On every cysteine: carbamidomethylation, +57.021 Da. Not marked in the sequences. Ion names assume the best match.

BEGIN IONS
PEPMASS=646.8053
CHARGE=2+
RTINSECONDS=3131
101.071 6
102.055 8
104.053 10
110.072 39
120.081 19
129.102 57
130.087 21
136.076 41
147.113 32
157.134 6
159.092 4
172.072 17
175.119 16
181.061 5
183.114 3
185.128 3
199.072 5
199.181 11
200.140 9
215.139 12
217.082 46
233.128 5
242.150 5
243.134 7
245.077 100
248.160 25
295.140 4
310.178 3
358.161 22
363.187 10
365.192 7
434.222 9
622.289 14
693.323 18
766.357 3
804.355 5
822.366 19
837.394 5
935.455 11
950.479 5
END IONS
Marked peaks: y1 at 147.113, y2 at 248.160, y3 at 363.187, y4 at 434.222, y6 at 622.289, y7 at 693.323, y8 at 822.366, y9 at 935.455, b2 at 245.077, b3 at 358.161, y1-H2O at 129.102, y1-NH3 at 130.087, y8-H2O at 804.355, a2 at 217.082, int(EL-CO) at 215.139, int(EL) at 243.134, E immonium at 102.055, M immonium at 104.053
Call: DELLEAGMADTK
Conf.: very high
Also possible: nothing close
PTMs: none | Formula: C53H89N13O22S | Intensity explained: 66%

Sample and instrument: Species: Arabidopsis thaliana. The sample: strain: Col-0; material: roots; treatment: naphthyl acetic acid; dose: 5 µM; time: 3 days after treatment (17 days growth); medium: 0.3x Murashige and Skoog, 1% sucrose, liquid; extract: anti-GFP co-immunoprecipitation of crosslinked microsomes. For digestion, trypsin was used. Recorded on Q Exactive.